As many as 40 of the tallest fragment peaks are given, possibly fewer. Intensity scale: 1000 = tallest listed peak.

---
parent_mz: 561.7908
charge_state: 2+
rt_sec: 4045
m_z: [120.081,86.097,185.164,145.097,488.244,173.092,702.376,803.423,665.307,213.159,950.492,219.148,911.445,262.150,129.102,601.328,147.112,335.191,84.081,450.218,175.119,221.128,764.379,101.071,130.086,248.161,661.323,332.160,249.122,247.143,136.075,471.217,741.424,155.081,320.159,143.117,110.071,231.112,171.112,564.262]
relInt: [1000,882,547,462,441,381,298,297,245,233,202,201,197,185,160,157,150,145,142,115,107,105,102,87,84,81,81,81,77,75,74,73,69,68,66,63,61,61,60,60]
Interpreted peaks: y1 +R at 175.119, y2 +S at 262.150, y4 +PE at 488.244, y5 +L at 601.328, y6 +T at 702.376, y7 +T at 803.423, y8 +F at 950.492, b2 +TA at 173.092, b3 +F at 320.159, y4-NH3 at 471.217, b2-H2O at 155.081, a2 at 145.097, int. FT-CO at 221.128, int. FT-H2O at 231.112, int. FT at 249.122, L/I immonium at 86.097, F immonium at 120.081
Ranking: {"TAFTTLPESR": "secure, 99%"}
PTMs: none | Formula: C49H79N13O17 | Calculated monoisotopic mass: 1121.5717 Da | Mass error: -4.1 ppm | Intensity explained: 61% | Backbone bonds with an ion: 7 of 9 | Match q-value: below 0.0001 | Protein match: Uncharacterized protein (LOC100807480, K7K1W5) | Protein positions: 187-196 | Taxon: Glycine max | Observed mass: 1121.567 Da | Order not shown by the fragments: T1-A2, P7-E8

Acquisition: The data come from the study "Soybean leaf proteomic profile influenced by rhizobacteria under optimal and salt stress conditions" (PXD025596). The sample analysed here came from Glycine max. Leaf protein extracted with a plant total protein kit after methanol/acetone washes, tryptic digestion, shotgun LC-MS/MS on Orbitrap, Mascot search against soybean RefSeq. Conditions of this sample: material: leaf; setting: growth chamber, vermiculite; time: 28 days after planting. Proteins were digested with trypsin. The instrument in this experiment was Q Exactive HF.